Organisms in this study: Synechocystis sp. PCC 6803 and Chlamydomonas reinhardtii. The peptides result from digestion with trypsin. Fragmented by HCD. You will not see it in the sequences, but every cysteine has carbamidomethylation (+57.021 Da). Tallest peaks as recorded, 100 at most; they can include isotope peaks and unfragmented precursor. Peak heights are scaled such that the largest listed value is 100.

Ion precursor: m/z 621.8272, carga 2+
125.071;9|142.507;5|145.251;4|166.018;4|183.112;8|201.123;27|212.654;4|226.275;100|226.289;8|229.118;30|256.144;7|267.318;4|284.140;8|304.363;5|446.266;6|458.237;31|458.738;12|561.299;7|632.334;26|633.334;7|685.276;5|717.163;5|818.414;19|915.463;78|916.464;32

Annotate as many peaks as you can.
201.12 (a2), 229.12 (b2), 256.14 (internal-PW-CO), 284.14 (internal-PW), 446.27 (y4), 458.24 (y8++), 458.74 (y8++ isotope), 561.30 (y5), 632.33 (y6), 633.33 (y6 isotope), 818.41 (y7), 915.46 (y8), 916.46 (y8 isotope)

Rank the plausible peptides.
EVVPWADVATR
Match probability: 0.99

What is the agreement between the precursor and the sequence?
The calculated m/z is 621.8275, so the error is -0.5 ppm.

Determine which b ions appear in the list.
b2.

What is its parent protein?
proline--tRNA ligase (CHLRE_10g429100v5, A0A2K3D9Q8, Chlamydomonas reinhardtii), residues 432 to 442.

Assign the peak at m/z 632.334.
The ion at m/z 632.334 is y6, corresponding to the last 6 residues (ADVATR), charge 1+.